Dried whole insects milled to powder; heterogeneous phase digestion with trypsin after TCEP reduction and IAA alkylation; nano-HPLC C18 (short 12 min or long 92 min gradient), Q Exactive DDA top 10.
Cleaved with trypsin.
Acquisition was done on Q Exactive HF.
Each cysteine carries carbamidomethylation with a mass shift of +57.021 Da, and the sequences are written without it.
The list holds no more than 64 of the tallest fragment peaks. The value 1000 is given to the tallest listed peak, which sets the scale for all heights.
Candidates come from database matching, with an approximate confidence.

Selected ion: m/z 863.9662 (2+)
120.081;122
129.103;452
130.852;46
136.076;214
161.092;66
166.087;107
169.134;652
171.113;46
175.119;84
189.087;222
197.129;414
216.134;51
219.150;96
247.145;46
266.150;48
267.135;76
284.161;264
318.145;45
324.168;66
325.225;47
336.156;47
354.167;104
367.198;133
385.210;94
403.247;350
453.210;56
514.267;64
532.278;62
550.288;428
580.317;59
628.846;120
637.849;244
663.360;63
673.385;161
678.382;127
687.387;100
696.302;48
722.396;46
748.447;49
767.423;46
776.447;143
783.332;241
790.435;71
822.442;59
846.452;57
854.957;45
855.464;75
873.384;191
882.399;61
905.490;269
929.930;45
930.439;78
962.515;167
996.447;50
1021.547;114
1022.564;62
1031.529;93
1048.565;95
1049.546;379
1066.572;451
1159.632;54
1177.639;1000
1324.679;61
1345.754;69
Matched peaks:
166.087  y(1) +F
267.135  y(2) +T
354.167  y(3) +S
550.288  y(5) +PV
678.382  y(6) +K
822.442  y(8) +GS
1324.679  y(12)
247.145  b(2) +VF
403.247  b(3) +R
663.360  b(5) +PY
776.447  b(6) +L
905.490  b(7) +E
962.515  b(8) +G
1049.546  b(9) +S
1177.639  b(10) +K
637.849  b(11)++ +P
687.387  b(12)++ +V
336.156  y(3)-H2O
532.278  y(5)-H2O
1031.529  b(9)-H2O
1159.632  b(10)-H2O
580.317  b(10)-H2O++
628.846  b(11)-H2O++
219.150  a(2)
748.447  a(6)
1021.547  a(9)
854.957  prec-H2O++
161.092  internal ST-CO
169.134  internal PV-CO
189.087  internal ST
197.129  internal PV
216.134  internal SK
266.150  internal PVS-H2O
284.161  internal PVS
325.225  internal KPV
385.210  internal PVST
120.081  imm(F)
136.076  imm(Y)
855.464  prec-H2O++ iso1
What it could be:
1. VFRPYLEGSKPVSTF: 99%
Mods: none
Elemental formula: C82H123N19O22
Theoretical neutral mass: 1725.9090 Da
Precursor error: +5.1 ppm
Matched intensity: 71%
Bond coverage: 12 of 14
Source protein: Vitellogenin A (VgA, A0A1L5LBJ0)
Protein positions: 144-158
Measured neutral mass: 1725.918 Da
Termini: one end was not made by the enzyme
Stretches of unproven order: V1-F2, P4-Y5